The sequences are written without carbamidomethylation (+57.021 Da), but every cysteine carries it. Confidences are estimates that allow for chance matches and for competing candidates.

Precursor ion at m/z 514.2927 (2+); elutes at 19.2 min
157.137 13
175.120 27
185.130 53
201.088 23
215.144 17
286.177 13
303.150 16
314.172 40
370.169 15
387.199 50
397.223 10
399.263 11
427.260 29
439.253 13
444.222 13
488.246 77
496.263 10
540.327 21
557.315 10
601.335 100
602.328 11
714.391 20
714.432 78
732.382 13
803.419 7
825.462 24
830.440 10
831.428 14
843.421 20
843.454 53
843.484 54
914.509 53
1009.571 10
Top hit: IAELLTPDR, 99%
PTMs: none
Theoretical neutral mass: 1026.5710 Da
Mass error: -0.1 ppm
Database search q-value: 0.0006
Measured neutral mass: 1026.571 Da
Explained peaks: 157.137: a2+, 175.120: y1+, 185.130: b2+, 201.088: AE internal, 286.177: a3+, 314.172: b3+, 370.169: y3-NH3+, 387.199: y3+, 399.263: a4+, 427.260: b4+, 488.246: y4+, 601.335: y5+, 714.432: y6+, 825.462: y7-H2O+, 843.454: y7+, 914.509: y8+

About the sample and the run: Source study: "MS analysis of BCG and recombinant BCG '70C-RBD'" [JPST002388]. The study checks expression of a recombinant fusion protein (MPB70 C-terminal region with the SARS-CoV-2 spike receptor-binding domain) in Mycobacterium bovis BCG. Culture filtrate and cell lysate of parental BCG and recombinant BCG 70C-RBD were separated by SDS-PAGE, and bands near 40 and 60 kDa were analysed by LC-MS/MS. Sample conditions: organism: Mycobacterium bovis BCG; medium: Sauton medium; extract: SDS-PAGE gel band, in-gel trypsin digest. The protease used was trypsin. For these measurements the instrument was TripleTOF 5600.